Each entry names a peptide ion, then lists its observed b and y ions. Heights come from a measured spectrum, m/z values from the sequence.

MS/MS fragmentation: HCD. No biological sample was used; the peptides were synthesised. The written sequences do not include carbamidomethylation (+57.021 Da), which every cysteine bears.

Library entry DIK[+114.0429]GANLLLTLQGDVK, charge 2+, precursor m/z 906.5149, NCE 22
mz: 147.113 h: 30 ann: y1
mz: 229.118 h: 10 ann: b2
mz: 246.181 h: 130 ann: y2
mz: 361.208 h: 20 ann: y3
mz: 418.230 h: 150 ann: y4
mz: 471.256 h: 500 ann: b3
mz: 528.278 h: 50 ann: b4
mz: 546.288 h: 120 ann: y5
mz: 599.315 h: 110 ann: b5
mz: 659.372 h: 140 ann: y6
mz: 713.358 h: 70 ann: b6
mz: 760.420 h: 340 ann: y7
mz: 783.928 h: 100 ann: b14 2+
mz: 792.459 h: 999 ann: y14 2+
mz: 826.442 h: 160 ann: b7
mz: 833.462 h: 30 ann: b15 2+
mz: 849.001 h: 90 ann: y15 2+
mz: 873.504 h: 310 ann: y8
mz: 939.526 h: 200 ann: b8
mz: 986.588 h: 290 ann: y9
mz: 1052.610 h: 210 ann: b9
mz: 1099.672 h: 140 ann: y10
mz: 1153.658 h: 90 ann: b10
mz: 1213.715 h: 170 ann: y11
mz: 1266.742 h: 70 ann: b11
mz: 1284.752 h: 100 ann: y12
mz: 1341.774 h: 639 ann: y13
mz: 1394.800 h: 90 ann: b12
mz: 1451.822 h: 20 ann: b13
mz: 1566.849 h: 60 ann: b14
mz: 1665.917 h: 20 ann: b15

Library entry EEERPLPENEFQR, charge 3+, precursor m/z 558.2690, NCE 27
mz: 175.119 h: 117 ann: y1
mz: 225.627 h: 33 ann: y3 2+
mz: 259.092 h: 50 ann: b2
mz: 272.622 h: 17 ann: b4 2+
mz: 303.178 h: 183 ann: y2
mz: 321.148 h: 17 ann: b5 2+
mz: 347.169 h: 50 ann: y5 2+
mz: 377.690 h: 50 ann: b6 2+
mz: 426.217 h: 50 ann: b7 2+
mz: 450.246 h: 633 ann: y3
mz: 460.217 h: 916 ann: y7 2+
mz: 490.738 h: 17 ann: b8 2+
mz: 544.236 h: 50 ann: b4
mz: 547.759 h: 33 ann: b9 2+
mz: 579.289 h: 383 ann: y4
mz: 612.281 h: 50 ann: b10 2+
mz: 643.336 h: 83 ann: y10 2+
mz: 693.331 h: 999 ann: y5
mz: 707.857 h: 433 ann: y11 2+
mz: 754.373 h: 483 ann: b6
mz: 772.379 h: 100 ann: y12 2+
mz: 822.374 h: 350 ann: y6
mz: 919.427 h: 616 ann: y7
mz: 980.468 h: 100 ann: b8
mz: 1094.511 h: 17 ann: b9

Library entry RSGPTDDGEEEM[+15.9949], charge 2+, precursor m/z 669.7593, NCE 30
mz: 166.053 h: 999 ann: y1
mz: 244.140 h: 70 ann: b2
mz: 295.096 h: 250 ann: y2
mz: 301.162 h: 70 ann: b3
mz: 393.672 h: 10 ann: b8 2+
mz: 424.138 h: 50 ann: y3
mz: 458.194 h: 50 ann: b9 2+
mz: 499.262 h: 130 ann: b5
mz: 522.715 h: 60 ann: b10 2+
mz: 553.181 h: 10 ann: y4
mz: 587.236 h: 40 ann: b11 2+
mz: 610.202 h: 20 ann: y5
mz: 614.289 h: 250 ann: b6
mz: 729.316 h: 330 ann: b7
mz: 786.338 h: 170 ann: b8
mz: 915.380 h: 659 ann: b9
mz: 1044.423 h: 799 ann: b10
mz: 1173.465 h: 829 ann: b11

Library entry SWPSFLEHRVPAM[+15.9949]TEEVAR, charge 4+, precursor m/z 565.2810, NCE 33
mz: 175.119 h: 160 ann: y1
mz: 274.119 h: 629 ann: b2
mz: 345.224 h: 120 ann: y3
mz: 474.267 h: 200 ann: y4
mz: 510.245 h: 100 ann: y9 2+
mz: 551.951 h: 50 ann: y14 3+
mz: 559.779 h: 20 ann: y10 2+
mz: 600.974 h: 130 ann: y15 3+
mz: 603.310 h: 100 ann: y5
mz: 629.984 h: 220 ann: y16 3+
mz: 637.830 h: 130 ann: y11 2+
mz: 662.335 h: 999 ann: y17 3+
mz: 704.357 h: 160 ann: y6
mz: 706.359 h: 480 ann: y12 2+
mz: 770.880 h: 440 ann: y13 2+
mz: 827.422 h: 370 ann: y14 2+
mz: 851.393 h: 60 ann: y7
mz: 900.957 h: 310 ann: y15 2+
mz: 944.473 h: 290 ann: y16 2+
mz: 1019.483 h: 80 ann: y9

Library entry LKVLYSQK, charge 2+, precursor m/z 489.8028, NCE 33
mz: 147.113 h: 100 ann: y1
mz: 242.186 h: 240 ann: b2
mz: 275.171 h: 100 ann: y2
mz: 341.255 h: 180 ann: b3
mz: 362.203 h: 320 ann: y3
mz: 433.261 h: 220 ann: y7 2+
mz: 454.339 h: 20 ann: b4
mz: 525.267 h: 340 ann: y4
mz: 617.402 h: 10 ann: b5
mz: 638.351 h: 500 ann: y5
mz: 737.419 h: 999 ann: y6
mz: 865.514 h: 130 ann: y7